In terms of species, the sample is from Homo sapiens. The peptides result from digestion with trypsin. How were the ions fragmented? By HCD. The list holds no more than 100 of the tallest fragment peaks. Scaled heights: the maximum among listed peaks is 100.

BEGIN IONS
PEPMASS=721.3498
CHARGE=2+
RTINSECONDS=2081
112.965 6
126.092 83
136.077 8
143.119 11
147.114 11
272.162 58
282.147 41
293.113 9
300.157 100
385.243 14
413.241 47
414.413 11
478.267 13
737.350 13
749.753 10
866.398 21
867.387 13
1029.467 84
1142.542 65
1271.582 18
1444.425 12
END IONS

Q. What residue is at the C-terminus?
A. Lysine, i.e. K.

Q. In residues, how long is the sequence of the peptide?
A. The peptide has 11 residues.

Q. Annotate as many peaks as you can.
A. b2 300.157, y8 1029.467, y9 1142.542, a2 272.162, b3 413.241, b2-H2O 282.147, y7 866.398, y10 1271.582, a3 385.243, y6 737.350, y1 147.114, a1 143.119, internal YE 293.113, imm Y 136.077

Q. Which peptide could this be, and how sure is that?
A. [Acetyl]-KEIYEESSTWK
How sure: confident, 99%

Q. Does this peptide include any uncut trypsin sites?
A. The count is 1, after K1.

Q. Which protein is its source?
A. Molybdopterin synthase catalytic subunit (MOCS2, O96007), residues 167 to 177.